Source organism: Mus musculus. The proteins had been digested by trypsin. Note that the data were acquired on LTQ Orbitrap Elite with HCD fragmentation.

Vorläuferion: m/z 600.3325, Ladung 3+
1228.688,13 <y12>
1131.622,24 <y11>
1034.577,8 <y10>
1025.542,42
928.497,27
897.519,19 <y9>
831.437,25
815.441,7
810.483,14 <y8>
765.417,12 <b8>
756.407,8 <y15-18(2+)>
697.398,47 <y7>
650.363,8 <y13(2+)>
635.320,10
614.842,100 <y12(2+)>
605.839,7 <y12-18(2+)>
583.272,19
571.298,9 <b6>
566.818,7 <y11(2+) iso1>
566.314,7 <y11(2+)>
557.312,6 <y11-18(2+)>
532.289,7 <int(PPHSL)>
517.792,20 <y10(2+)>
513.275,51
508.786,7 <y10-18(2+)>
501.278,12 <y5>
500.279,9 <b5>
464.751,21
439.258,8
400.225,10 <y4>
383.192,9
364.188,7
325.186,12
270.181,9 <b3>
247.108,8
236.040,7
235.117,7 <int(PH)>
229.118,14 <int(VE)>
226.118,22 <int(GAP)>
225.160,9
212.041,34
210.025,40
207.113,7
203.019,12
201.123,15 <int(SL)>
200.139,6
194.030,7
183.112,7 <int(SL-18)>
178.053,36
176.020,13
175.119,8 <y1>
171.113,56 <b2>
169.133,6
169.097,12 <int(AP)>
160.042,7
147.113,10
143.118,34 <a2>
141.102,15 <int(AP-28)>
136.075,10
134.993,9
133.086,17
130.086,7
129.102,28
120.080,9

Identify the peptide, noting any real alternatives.
VAVETAPPHSLPVTGAPR
ID confidence: 0.99

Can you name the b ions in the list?
b2, b3, b5, b6 and b8.

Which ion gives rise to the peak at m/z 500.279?
Peak at m/z 500.279, assigned b5: the first 5 residues (VAVET), charge 1+.